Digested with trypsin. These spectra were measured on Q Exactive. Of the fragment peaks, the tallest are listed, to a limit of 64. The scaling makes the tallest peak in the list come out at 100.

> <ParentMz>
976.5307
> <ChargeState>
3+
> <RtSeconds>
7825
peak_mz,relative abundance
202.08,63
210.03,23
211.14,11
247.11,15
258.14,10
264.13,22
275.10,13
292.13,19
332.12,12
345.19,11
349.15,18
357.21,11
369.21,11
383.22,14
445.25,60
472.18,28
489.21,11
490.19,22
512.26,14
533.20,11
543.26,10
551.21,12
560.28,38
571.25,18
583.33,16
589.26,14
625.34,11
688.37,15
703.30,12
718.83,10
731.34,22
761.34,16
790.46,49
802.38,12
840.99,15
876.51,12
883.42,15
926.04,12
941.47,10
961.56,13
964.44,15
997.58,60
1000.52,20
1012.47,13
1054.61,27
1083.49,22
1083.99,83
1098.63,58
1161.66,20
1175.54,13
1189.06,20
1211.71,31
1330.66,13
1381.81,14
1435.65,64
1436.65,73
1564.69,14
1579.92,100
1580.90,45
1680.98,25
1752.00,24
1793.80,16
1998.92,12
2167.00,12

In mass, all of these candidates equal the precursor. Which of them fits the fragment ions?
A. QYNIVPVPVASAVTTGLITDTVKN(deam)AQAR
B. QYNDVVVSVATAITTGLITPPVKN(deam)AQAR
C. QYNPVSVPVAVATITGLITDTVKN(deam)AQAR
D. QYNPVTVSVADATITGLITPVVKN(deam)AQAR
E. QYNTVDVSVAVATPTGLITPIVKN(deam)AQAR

E, i.e. QYNTVDVSVAVATPTGLITPIVKN(deam)AQAR. Matching the b and y ions to the spectrum gives 4 for A, 8 for B, 4 for C, 4 for D and 18 for E.

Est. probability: 0.98
Identified fragments:
211.14	internal PI
258.14	internal SVA
264.13	a2
275.10	b2-NH3
292.13	b2
357.21	internal VSVA
369.21	internal VATP
445.25	y4
489.21	b4-H2O
490.19	b4-NH3
543.26	y5-NH3
560.28	y5
589.26	b5-NH3
688.37	y6
703.30	b6-H2O
790.46	y15(2+)
802.38	b7-H2O
840.99	y16(2+)
876.51	y17(2+)
926.04	y18(2+)
961.56	y19(2+)
997.58	y9
1054.61	y21(2+)
1098.63	y10
1161.66	y23(2+)
1211.71	y11
1330.66	b13-H2O
1381.81	y13
1579.92	y15
1680.98	y16
1752.00	y17